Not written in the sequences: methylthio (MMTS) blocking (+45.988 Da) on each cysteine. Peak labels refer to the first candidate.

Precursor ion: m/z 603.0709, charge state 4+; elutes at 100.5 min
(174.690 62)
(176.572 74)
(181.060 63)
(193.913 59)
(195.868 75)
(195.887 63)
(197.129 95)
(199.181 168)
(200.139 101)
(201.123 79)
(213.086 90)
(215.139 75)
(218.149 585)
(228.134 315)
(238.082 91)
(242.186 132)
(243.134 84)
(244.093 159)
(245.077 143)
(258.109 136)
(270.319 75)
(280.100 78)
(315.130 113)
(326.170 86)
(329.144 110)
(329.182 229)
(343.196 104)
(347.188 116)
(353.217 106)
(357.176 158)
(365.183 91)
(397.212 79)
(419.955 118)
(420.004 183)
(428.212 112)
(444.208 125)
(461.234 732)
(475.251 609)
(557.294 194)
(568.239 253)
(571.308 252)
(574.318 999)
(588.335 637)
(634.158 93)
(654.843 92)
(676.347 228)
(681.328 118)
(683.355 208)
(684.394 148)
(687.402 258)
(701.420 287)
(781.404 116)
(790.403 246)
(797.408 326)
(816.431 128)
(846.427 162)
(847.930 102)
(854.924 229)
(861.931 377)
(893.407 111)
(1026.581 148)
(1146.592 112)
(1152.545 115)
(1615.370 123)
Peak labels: internal TL-H2O = 197.129, y(2)-H2O = 200.139, y(2)-NH3 = 201.123, internal TL = 215.139, y(2) = 218.149, internal LN = 228.134, b(2) = 242.186, internal LE = 243.134, internal NE = 244.093, internal DE = 245.077, internal NEA = 315.130, y(3)-H2O = 329.182, internal LQT = 343.196, y(3) = 347.188, b(3)-H2O = 353.217, internal LNE = 357.176, internal LNEA = 428.212, y(4)-NH3 = 444.208, y(4) = 461.234, y(5)-NH3 = 557.294, b(5) = 571.308, y(5) = 574.318, b(12)(2+) = 683.355, b(6) = 684.394, y(6) = 687.402, y(14)-H2O(2+) = 790.403, b(14)(2+) = 797.408, y(15)-NH3(2+) = 854.924, b(15)(2+) = 861.931, b(9) = 1026.581
Call: KLEGE[+14.0157]LQTLHSDLDELLNEAK, probability 0.70; or KLE[+14.0157]GELQTLHSDLDELLNEAK, probability 0.15
Source protein: Myosin heavy chain, muscle-like (LOC103512418, A0A3Q0IZQ4)
Position in protein: 996-1016
Taxon: Diaphorina citri

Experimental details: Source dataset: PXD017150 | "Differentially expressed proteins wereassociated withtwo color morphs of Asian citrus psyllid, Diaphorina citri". Organism of origin: Diaphorina citri. Digestion of the proteins employed trypsin. Data acquired on Q Exactive.